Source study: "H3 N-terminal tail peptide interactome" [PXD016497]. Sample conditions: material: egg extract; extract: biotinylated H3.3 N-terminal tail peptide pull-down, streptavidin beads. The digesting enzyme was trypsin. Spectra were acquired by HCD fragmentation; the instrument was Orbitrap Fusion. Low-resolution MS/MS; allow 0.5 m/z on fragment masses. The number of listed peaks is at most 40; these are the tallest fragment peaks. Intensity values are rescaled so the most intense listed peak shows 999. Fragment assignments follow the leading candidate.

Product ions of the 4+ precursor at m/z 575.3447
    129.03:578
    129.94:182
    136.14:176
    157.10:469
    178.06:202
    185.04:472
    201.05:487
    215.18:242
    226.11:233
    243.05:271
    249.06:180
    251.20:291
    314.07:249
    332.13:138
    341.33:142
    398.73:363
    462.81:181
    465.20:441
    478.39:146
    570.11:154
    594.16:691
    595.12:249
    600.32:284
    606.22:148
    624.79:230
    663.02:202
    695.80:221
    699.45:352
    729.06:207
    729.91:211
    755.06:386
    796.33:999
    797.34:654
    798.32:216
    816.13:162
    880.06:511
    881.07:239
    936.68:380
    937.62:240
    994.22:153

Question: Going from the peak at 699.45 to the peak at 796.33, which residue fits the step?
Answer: The gap amounts to 96.88; the matching residue is proline (P) at residue mass 97.05.

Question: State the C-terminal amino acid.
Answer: That is arginine (R).

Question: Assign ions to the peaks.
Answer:
y7: 796.33
y7 M+1: 797.34
y15++: 880.06
b2: 185.04
a2: 157.10
y16++: 936.68
y7++: 398.73
y6: 699.45
y5: 600.32
b3: 314.07
y16+++: 624.79
y19+++: 729.06
y8++: 462.81

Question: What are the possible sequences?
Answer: IAELLEEVKLVHKPVSLQPR [secure]

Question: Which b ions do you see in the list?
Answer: b2 and b3.

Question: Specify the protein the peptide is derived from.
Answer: Ubiquitin carboxyl-terminal hydrolase 10-A (usp10-a, Q2NL57), residues 389 to 408 (shared; other genes: 1).

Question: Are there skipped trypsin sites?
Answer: Uncut after K9; total 1.